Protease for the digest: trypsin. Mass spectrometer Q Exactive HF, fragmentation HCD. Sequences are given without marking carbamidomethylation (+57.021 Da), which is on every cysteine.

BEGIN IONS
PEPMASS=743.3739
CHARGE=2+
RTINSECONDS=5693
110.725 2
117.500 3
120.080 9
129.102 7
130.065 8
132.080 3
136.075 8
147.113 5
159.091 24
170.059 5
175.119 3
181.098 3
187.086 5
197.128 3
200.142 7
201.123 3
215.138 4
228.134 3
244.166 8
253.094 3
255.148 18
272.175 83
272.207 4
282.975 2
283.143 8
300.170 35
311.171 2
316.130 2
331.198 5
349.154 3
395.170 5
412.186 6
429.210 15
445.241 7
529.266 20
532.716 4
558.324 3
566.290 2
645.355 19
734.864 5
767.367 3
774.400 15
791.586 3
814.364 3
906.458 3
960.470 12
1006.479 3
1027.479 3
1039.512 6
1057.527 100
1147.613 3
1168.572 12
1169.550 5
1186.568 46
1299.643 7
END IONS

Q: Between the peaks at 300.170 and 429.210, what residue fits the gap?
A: The gap is 129.040, which matches glutamate (E), residue mass 129.043.

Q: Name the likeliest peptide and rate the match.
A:
* WIEPWESLNSPK, probability 99%

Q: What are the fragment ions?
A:
y1-H2O 129.10
y1 147.11
Imm-W 159.09
internal-SL 201.12
internal-LN 228.13
y2 244.17
a2 272.18
b2 300.17
internal-WE 316.13
y3 331.20
b3 429.21
y4 445.24
y9++ 529.27
y5 558.32
y6 645.36
parent-NH3++ 734.86
y7 774.40
y8 960.47
y9-H2O 1039.51
y9 1057.53
y10-H2O 1168.57
y10-NH3 1169.55
y10 1186.57
y11 1299.64

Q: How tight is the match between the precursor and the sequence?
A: The m/z should be 743.3723 in theory, so the error is +2.2 ppm.

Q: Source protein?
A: Molybdopterin-dependent oxidoreductase (JAZ07_09075, A0A9E4P588, Candidatus Thiodiazotropha), residues 696 to 707.